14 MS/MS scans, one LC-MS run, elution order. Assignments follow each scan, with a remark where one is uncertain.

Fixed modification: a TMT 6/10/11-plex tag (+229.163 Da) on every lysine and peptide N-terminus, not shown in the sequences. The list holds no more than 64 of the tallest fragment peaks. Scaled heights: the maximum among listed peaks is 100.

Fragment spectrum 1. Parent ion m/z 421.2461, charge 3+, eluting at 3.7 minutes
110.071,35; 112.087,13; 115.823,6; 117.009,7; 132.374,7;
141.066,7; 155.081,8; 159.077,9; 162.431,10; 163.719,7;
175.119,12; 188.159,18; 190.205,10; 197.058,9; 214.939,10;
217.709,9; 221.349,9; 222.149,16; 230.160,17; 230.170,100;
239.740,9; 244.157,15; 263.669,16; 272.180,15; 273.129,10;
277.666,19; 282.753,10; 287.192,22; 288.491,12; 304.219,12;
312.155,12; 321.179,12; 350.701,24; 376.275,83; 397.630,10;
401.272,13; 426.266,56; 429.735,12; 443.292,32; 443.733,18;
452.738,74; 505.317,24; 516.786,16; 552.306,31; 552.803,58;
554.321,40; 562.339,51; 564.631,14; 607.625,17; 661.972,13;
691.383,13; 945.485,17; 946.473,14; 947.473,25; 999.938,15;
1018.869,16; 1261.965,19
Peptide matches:
  GRQEGEK (confidence 0.90)
Elemental formula: C47[13C]8H94N14[15N]2O17 | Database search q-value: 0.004 | Stretches of unproven order: none
Interpreted peaks:
| m/z | ion |
|---|---|
| 112.087 | immonium R-NH3 |
| 222.149 | b2^2+ |
| 230.170 | tag ion |
| 244.157 | y2-H2O^2+ |
| 277.666 | b3-NH3^2+ |
| 287.192 | b1 |
| 350.701 | b4^2+ |
| 376.275 | y1 |
| 426.266 | b2-NH3 |
| 443.292 | b2 |
| 443.733 | b6^2+ |
| 505.317 | y2 |
| 554.321 | b3-NH3 |
| 562.339 | y3 |
| 691.383 | y4 |

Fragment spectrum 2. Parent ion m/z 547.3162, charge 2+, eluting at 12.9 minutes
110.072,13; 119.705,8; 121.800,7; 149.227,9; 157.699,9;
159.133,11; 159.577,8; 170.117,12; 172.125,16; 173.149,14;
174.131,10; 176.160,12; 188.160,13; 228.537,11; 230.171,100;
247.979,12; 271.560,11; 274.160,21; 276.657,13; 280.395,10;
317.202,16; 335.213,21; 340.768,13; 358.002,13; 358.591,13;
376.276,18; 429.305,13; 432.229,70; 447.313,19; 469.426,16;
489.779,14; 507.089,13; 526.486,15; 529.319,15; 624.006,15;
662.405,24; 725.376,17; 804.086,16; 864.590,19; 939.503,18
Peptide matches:
  SDGSAAK (confidence 0.50)
Interpreted peaks:
| m/z | ion |
|---|---|
| 230.171 | tag ion |
| 317.202 | b1 |
| 376.276 | y1 |
| 429.305 | y2-H2O |
| 432.229 | b2 |
| 447.313 | y2 |
| 662.405 | y5 |

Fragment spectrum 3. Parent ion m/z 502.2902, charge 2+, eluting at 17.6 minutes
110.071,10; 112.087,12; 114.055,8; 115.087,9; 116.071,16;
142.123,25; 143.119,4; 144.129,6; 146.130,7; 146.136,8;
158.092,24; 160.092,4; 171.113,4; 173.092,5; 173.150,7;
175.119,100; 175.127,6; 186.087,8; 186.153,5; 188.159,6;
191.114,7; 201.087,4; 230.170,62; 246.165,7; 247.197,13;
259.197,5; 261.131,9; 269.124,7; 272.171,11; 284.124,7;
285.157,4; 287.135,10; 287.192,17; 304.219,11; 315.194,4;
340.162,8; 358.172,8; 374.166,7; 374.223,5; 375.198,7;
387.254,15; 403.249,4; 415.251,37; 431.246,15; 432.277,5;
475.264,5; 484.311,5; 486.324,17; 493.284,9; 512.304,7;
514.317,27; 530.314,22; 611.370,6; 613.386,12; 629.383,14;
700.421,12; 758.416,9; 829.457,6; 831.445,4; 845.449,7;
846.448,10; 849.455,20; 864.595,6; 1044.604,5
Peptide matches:
  GGVSVEAR (confidence 0.65)
Interpreted peaks:
| m/z | ion |
|---|---|
| 112.087 | immonium R-NH3 |
| 158.092 | y1-NH3 |
| 175.119 | y1 |
| 230.170 | tag ion |
| 259.197 | a1 |
| 287.192 | b1 |
| 358.172 | y3-NH3 |
| 375.198 | y3 |
| 493.284 | p-H2O^2+ |
| 512.304 | b4-H2O |
| 530.314 | b4 |
| 611.370 | b5-H2O |
| 629.383 | b5 |
| 829.457 | b7 |

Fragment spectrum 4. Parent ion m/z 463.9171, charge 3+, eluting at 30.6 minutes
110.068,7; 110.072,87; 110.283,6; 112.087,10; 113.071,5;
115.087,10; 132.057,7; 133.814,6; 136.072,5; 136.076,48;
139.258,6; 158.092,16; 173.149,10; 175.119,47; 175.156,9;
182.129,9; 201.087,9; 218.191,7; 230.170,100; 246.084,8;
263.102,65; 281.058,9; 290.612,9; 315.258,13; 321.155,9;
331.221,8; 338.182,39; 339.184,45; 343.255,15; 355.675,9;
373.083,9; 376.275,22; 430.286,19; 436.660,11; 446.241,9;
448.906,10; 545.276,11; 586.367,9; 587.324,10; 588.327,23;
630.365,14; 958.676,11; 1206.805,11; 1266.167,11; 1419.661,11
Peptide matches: unidentified

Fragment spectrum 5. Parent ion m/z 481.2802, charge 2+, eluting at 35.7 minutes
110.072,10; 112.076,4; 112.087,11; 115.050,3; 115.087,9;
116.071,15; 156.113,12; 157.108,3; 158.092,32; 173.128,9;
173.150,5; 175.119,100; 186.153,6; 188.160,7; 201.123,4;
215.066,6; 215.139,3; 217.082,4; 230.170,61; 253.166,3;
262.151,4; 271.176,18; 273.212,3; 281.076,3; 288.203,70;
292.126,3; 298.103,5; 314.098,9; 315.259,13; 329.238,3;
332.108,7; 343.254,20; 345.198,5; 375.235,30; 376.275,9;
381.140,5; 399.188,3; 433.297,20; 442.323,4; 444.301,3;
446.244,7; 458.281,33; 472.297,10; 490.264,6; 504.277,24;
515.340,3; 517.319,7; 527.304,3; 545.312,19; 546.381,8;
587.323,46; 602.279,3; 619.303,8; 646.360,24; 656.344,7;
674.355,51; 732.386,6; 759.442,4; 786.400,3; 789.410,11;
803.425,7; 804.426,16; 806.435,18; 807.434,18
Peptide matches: no reliable match

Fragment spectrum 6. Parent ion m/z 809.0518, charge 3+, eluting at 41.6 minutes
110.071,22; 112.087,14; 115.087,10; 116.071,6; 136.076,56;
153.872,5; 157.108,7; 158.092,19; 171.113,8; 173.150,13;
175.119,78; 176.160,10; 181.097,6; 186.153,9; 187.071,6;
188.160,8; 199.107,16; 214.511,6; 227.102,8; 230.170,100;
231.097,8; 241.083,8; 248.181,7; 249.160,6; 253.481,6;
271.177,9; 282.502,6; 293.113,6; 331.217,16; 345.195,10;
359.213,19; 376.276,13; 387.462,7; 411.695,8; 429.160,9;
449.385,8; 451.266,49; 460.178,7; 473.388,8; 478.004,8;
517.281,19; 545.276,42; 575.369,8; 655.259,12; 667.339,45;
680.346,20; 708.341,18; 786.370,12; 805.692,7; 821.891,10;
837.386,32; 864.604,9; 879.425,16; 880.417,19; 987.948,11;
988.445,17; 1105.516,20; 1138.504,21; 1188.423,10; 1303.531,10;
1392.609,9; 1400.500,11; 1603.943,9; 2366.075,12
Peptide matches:
  EGEYEPTERPEPDTDYIR (confidence 0.98)
Elemental formula: C102[13C]4H158N25[15N]O39 | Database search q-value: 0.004 | Stretches of unproven order: G2-E3, P6-R9, P10-E11, P12-D13, T14-D15, Y16-I17
Interpreted peaks:
| m/z | ion |
|---|---|
| 112.087 | immonium R-NH3 |
| 136.076 | immonium Y |
| 157.108 | y1-H2O |
| 158.092 | y1-NH3 |
| 171.113 | int(PT-CO) |
| 175.119 | y1 |
| 181.097 | int(PT-H2O) |
| 187.071 | int(GE) |
| 199.107 | int(PT) |
| 227.102 | int(EP) |
| 230.170 | tag ion |
| 231.097 | int(TE) |
| 271.177 | y2-NH3 |
| 293.113 | int(EY) |
| 331.217 | a1 |
| 359.213 | b1 |
| 429.160 | int(PDTD) |
| 451.266 | y3 |
| 517.281 | a3 |
| 545.276 | b3 |
| 655.259 | int(PEPDTD) |
| 667.339 | y5 |
| 680.346 | a4 |
| 708.341 | b4 |
| 786.370 | y13-NH3^2+ |
| 837.386 | b5 |
| 879.425 | y7 |
| 987.948 | b15^2+ |
| 988.445 | b15^2+ iso1 |
| 1105.516 | y9 |

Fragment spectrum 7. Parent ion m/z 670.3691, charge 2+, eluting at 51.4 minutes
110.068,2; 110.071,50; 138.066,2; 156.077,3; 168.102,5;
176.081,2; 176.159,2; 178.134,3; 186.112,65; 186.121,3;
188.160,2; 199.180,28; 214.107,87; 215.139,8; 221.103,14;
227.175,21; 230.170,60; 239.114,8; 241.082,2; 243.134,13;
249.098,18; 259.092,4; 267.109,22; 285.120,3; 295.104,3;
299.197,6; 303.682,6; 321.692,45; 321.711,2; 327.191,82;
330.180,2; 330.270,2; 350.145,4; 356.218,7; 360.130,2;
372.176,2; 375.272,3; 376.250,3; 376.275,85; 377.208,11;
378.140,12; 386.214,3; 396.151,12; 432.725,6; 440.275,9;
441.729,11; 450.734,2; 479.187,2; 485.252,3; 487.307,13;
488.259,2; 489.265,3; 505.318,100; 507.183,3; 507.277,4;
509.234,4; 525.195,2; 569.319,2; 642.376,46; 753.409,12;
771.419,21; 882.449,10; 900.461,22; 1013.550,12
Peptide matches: none found

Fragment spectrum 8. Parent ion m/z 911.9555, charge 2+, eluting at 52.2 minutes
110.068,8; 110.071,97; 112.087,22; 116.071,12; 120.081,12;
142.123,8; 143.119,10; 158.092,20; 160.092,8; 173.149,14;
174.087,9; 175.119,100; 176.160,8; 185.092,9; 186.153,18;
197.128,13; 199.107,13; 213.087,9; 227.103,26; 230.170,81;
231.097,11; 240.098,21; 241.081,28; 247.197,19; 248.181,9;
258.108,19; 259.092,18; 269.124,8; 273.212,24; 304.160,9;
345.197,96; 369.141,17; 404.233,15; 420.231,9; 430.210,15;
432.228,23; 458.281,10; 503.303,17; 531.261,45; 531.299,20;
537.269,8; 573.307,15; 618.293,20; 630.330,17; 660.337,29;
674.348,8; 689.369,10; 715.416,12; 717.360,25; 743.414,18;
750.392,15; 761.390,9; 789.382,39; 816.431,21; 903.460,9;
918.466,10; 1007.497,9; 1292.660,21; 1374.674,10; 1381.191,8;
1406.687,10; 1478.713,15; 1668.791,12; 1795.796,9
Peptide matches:
  DADSVVQEGAQFATR (confidence 0.60)
Interpreted peaks:
| m/z | ion |
|---|---|
| 112.087 | immonium R-NH3 |
| 120.081 | immonium F |
| 158.092 | y1-NH3 |
| 175.119 | y1 |
| 230.170 | tag ion |
| 240.098 | int(EGA-H2O) |
| 258.108 | int(EGA) |
| 345.197 | b1 |
| 531.261 | b3 |
| 618.293 | b4 |
| 689.369 | a5 |
| 717.360 | b5 |
| 750.392 | y7 |
| 816.431 | b6 |
| 1007.497 | y9 |
| 1292.660 | y12 |
| 1478.713 | y14 |

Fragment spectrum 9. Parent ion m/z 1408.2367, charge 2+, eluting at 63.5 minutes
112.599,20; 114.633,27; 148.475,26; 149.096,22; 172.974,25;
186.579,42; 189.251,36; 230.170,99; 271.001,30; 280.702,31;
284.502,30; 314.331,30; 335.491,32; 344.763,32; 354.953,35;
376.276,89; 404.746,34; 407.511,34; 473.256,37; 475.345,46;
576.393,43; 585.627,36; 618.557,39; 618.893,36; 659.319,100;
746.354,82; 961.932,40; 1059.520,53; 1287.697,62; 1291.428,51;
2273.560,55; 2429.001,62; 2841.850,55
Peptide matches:
  ENADSVVDVIQEPPTAESETVK (confidence 0.90)
Elemental formula: C115[13C]8H201N27[15N]2O45 | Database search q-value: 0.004 | Stretches of unproven order: E1-N2, A3-D4, V6-D8, V9-E12, P13-E19
Interpreted peaks:
| m/z | ion |
|---|---|
| 230.170 | tag ion |
| 376.276 | y1 |
| 473.256 | b2 |
| 475.345 | y2 |
| 576.393 | y3 |
| 659.319 | b4 |
| 746.354 | b5 |
| 1059.520 | b8 |
| 1287.697 | y10 |

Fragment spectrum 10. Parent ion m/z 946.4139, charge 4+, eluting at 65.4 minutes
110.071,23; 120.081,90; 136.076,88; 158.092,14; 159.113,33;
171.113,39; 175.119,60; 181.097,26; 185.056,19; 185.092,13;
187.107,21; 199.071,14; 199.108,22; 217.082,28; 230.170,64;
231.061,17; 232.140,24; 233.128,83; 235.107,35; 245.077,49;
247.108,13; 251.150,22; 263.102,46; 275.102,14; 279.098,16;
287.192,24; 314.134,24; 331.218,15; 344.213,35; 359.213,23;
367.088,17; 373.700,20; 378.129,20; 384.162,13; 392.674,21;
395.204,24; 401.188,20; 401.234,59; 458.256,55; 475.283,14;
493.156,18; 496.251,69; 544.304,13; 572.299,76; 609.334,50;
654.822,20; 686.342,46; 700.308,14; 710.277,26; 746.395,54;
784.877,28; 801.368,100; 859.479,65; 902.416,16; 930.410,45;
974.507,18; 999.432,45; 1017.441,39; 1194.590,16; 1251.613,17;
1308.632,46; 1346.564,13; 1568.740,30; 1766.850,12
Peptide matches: no confident match

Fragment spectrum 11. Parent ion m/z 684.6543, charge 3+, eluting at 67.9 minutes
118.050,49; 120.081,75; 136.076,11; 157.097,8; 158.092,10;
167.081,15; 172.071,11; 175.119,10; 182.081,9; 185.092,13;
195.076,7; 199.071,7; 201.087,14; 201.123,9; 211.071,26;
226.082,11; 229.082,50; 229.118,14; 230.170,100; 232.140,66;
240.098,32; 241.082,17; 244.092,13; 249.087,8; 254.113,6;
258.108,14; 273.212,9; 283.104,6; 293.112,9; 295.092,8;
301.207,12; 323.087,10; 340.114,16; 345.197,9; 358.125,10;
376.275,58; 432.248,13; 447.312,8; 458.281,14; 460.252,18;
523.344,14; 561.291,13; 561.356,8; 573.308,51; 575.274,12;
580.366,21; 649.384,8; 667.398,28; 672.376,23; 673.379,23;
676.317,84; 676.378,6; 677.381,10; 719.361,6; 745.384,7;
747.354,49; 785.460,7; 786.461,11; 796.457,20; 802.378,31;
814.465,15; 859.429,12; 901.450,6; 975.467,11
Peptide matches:
  AMEDAIDSMNGIDLDGR (confidence 0.90)
Elemental formula: C80[13C]4H139N22[15N]O32S2 | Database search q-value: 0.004 | Stretches of unproven order: I6-D7, S8-M9, G11-I12, L14-D15
Interpreted peaks:
| m/z | ion |
|---|---|
| 158.092 | y1-NH3 |
| 175.119 | y1 |
| 230.170 | tag ion |
| 232.140 | y2 |
| 273.212 | a1 |
| 301.207 | b1 |
| 432.248 | b2 |
| 460.252 | y4 |
| 561.291 | b3 |
| 575.274 | y5 |
| 676.317 | b4 |
| 719.361 | a5 |
| 745.384 | y7 |
| 747.354 | b5 |
| 859.429 | y8 |
| 975.467 | b7 |

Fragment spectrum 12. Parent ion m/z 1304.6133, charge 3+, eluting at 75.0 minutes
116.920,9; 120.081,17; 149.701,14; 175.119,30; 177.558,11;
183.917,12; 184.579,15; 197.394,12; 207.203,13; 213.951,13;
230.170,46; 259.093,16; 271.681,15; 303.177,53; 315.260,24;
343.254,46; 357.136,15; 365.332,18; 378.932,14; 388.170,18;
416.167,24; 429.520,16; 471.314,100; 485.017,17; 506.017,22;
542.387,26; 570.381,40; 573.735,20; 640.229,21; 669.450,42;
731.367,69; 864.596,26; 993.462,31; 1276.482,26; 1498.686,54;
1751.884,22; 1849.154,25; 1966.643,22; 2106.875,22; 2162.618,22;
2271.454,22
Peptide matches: none found

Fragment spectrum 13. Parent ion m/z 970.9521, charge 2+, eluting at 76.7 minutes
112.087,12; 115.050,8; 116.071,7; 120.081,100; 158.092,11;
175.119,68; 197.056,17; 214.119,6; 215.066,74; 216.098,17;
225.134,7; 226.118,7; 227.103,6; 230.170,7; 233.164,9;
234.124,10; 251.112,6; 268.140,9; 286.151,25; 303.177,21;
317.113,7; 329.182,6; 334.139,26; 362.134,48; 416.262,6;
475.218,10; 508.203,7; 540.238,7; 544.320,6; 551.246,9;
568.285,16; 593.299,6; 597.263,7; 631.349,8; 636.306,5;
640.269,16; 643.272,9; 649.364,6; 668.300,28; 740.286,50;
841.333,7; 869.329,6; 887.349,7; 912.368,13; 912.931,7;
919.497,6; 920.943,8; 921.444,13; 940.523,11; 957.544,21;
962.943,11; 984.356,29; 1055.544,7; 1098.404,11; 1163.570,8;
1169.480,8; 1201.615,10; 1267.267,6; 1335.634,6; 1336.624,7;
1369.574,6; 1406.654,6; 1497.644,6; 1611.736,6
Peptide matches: unassigned

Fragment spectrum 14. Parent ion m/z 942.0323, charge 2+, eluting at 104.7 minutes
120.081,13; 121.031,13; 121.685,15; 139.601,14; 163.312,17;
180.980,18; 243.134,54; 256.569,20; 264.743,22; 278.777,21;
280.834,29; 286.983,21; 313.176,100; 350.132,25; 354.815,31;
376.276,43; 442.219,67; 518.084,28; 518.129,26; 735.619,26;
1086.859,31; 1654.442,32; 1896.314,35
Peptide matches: unidentified

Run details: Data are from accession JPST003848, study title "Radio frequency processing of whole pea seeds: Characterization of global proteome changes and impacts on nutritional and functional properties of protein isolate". The sample comes from Lathyrus oleraceus subsp. oleraceus. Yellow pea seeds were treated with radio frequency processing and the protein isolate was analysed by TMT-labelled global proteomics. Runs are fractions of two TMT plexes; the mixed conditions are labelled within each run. The sample: material: seed protein isolate. Protease used: trypsin. Run on Q Exactive, fragmented with HCD.